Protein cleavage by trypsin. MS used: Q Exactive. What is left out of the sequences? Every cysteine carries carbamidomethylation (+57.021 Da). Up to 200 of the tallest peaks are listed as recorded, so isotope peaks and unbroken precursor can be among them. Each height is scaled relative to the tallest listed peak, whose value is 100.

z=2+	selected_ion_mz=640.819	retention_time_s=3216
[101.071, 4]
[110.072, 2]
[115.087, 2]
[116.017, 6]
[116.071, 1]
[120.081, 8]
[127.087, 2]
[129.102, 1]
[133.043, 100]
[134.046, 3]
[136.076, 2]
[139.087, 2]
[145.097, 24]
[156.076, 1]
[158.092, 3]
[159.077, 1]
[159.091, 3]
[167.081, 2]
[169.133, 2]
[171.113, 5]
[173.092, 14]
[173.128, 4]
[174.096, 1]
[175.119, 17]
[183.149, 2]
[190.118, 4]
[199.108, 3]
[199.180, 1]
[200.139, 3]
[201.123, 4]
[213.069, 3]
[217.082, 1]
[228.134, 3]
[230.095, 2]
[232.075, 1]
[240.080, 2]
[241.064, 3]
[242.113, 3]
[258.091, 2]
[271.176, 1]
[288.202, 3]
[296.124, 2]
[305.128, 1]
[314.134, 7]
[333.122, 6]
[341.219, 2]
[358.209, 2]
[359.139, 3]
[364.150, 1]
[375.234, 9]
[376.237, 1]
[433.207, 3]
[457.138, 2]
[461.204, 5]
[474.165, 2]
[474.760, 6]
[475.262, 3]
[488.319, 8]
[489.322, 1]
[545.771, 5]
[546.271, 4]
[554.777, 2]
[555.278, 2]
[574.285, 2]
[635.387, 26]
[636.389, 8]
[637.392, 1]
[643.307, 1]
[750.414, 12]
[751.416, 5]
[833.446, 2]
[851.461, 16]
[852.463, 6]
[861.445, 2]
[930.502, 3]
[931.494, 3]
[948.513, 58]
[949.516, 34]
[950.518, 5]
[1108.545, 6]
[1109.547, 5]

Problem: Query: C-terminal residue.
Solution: The residue is arginine (R).

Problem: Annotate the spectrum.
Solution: 175.119 y_1 +R, 288.202 y_2 +I, 375.234 y_3 +S, 488.319 y_4 +L, 635.387 y_5 +F, 750.414 y_6 +D, 851.461 y_7 +T, 948.513 y_8 +P, 474.760 y_8 2+, 1108.545 y_9 +C, 554.777 y_9 2+, 173.092 b_2 +TA, 333.122 b_3 +C, 158.092 y_1-NH3, 271.176 y_2-NH3, 358.209 y_3-NH3, 833.446 y_7-H2O, 930.502 y_8-H2O, 545.771 y_9-H2O 2+, 145.097 a_2, 305.128 a_3, 171.113 int PT-CO, 173.128 int LS-CO, 199.108 int PT, 201.123 int LS, 217.082 int TD, 230.095 int CP-CO, 232.075 int AC, 258.091 int CP, 296.124 int PTD-H2O, 314.134 int PTD, 359.139 int CPT, 364.150 int TDF, 461.204 int PTDF, 474.165 int CPTD, 574.285 int PTDFL, 120.081 Imm-F, 133.043 Imm-C(cam), 134.046 Imm-C(cam) M+1, 174.096 b_2 M+1, 376.237 y_3 M+1, 475.262 y_8 2+ M+1, 489.322 y_4 M+1, 546.271 y_9-H2O 2+ M+1, 555.278 y_9 2+ M+1, 636.389 y_5 M+1, 637.392 y_5 M+2, 751.416 y_6 M+1, 852.463 y_7 M+1, 949.516 y_8 M+1, 950.518 y_8 M+2, 1109.547 y_9 M+1

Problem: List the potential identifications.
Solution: TACPTDFLSIR
Confidence: 0.99

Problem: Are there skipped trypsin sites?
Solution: Missed cleavages: none.

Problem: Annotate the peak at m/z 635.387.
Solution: The signal at m/z 635.387 corresponds to y_5, namely the last 5 residues (FLSIR), charge 1+.